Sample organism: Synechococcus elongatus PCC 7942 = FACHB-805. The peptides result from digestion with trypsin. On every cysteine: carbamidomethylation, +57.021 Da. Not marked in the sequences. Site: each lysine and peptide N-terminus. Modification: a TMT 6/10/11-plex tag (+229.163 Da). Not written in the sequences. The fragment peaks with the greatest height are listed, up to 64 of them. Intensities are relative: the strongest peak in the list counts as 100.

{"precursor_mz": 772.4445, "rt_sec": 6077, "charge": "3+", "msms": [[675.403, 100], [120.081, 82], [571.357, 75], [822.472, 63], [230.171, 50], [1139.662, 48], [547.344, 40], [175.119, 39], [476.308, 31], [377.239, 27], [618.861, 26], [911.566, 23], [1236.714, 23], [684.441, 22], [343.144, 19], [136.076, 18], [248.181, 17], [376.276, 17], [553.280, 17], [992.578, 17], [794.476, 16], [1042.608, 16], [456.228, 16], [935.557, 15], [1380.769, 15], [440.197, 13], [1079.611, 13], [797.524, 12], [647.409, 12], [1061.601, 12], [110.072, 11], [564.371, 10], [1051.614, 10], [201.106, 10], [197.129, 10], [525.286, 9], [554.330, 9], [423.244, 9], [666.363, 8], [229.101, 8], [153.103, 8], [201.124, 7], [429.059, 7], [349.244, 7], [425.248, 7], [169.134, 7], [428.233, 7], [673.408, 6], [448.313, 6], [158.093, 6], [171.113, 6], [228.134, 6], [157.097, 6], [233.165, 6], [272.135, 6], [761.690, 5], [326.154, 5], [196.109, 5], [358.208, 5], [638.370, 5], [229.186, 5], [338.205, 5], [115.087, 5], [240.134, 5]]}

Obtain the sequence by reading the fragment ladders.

Since the precursor at m/z 772.4445 has charge 3+, its neutral mass is 2314.312 Da.

Reading from the C-terminal end, the y series starts at water plus a proton (19.018):
y1 175.119: +156.101 = R
y? 571.357: +396.238 = a stretch of undetermined residues
y? 684.441: +113.084 = L/I
y? 797.524: +113.083 = L/I
y? 911.566: +114.042 = N
y? 1042.608: +131.042 = M
y? 1139.662: +97.054 = P
y? 1236.714: +97.052 = P
y? 1380.769: +144.055 = a gap consistent with G + S
The whole peptide (MH+) lies 934.55 above the last y ion, matching a stretch of undetermined residues

b ions, from the N-terminus, starting at a proton (1.007):
b1 377.239: +376.232 = F with the terminal +229.16
b2 476.308: +99.069 = V
b3 547.344: +71.036 = A
b4 675.403: +128.059 = Q
b5 822.472: +147.069 = F
b6 935.557: +113.085 = L/I
b7 992.578: +57.021 = G
b8 1079.611: +87.033 = S

These steps get as far as FVAQFLGSPPMNLL<396.238>R, leaving the gaps open. Each L may be isoleucine.

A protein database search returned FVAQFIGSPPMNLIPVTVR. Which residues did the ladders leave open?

396.238: PVTV, 396.237 by calculation
The whole peptide comes to 2314.307 Da, against 2314.312 measured.

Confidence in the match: 0.99
Peaks accounted for: 175.119 y1, 571.357 y5, 684.441 y6, 797.524 y7, 911.566 y8, 1042.608 y9, 1139.662 y10, 1236.714 y11, 618.861 y11^2, 1380.769 y13, 377.239 b1, 476.308 b2, 547.344 b3, 675.403 b4, 822.472 b5, 935.557 b6, 992.578 b7, 1079.611 b8, 158.093 y1-NH3, 358.208 y3-NH3, 554.330 y5-NH3, 1061.601 b8-H2O, 349.244 a1, 448.313 a2, 647.409 a4, 794.476 a5, 1051.614 a8, 169.134 PV-CO internal, 171.113 VA internal, 197.129 PV internal, 201.106 PM-CO internal, 201.124 VT internal, 228.134 NL internal, 229.101 PM internal, 326.154 PPM internal, 343.144 PMN internal, 440.197 PPMN internal, 456.228 PMNL internal, 553.280 PPMNL internal, 666.363 PPMNLI internal, 120.081 F immonium, 230.171 intact tag